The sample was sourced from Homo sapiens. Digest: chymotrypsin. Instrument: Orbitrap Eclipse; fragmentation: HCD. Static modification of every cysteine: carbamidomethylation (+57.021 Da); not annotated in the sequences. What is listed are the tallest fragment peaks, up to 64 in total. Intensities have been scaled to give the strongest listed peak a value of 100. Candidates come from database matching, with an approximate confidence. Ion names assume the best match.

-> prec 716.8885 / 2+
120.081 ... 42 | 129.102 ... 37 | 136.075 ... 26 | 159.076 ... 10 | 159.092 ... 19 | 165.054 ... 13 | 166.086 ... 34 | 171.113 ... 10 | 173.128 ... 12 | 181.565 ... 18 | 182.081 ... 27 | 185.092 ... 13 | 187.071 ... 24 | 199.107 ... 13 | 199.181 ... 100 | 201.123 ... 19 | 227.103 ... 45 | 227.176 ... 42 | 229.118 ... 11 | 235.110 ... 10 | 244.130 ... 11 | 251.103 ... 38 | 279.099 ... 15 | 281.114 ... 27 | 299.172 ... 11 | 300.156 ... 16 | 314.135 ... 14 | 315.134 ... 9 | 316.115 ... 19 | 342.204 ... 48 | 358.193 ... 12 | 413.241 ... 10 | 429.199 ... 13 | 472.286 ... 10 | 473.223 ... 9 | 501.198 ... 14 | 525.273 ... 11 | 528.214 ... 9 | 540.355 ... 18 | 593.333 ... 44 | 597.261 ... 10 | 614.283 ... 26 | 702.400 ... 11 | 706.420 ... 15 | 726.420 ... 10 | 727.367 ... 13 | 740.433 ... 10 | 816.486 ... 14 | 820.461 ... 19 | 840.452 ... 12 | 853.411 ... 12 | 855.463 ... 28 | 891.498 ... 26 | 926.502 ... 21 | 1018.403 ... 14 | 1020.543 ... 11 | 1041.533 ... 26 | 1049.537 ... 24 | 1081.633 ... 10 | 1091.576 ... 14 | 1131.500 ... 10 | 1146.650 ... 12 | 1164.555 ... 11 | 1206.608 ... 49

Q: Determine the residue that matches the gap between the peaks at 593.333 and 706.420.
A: Spacing 113.087 -> leucine or isoleucine (L/I), residue mass 113.084.

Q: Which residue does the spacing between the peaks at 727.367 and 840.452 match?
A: The gap comes to 113.085. The residue that fits is leucine or isoleucine (L/I), residue mass 113.084.

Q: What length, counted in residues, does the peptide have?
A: 13 residues long.

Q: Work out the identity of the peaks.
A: 199.181 = a2, 1206.608 = y11, 342.204 = b3, 593.333 = y5, 120.081 = F immonium, 227.176 = b2, 166.086 = y1, 281.114 = y2, 891.498 = y8, 316.115 = internal DAE, 820.461 = y7, 300.156 = internal LDA, 706.420 = y6, 1091.576 = y10, 429.199 = internal LDAE, 727.367 = b7, 840.452 = b8, 299.172 = internal ANI, 1020.543 = y9, 413.241 = b4, 1081.633 = b10, 315.134 = internal EAN

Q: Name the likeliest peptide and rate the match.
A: LLDAEANIKIADF
P(correct): 0.99

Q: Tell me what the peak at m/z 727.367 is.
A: m/z 727.367 = b7; the first 7 residues (LLDAEAN), charge 1+.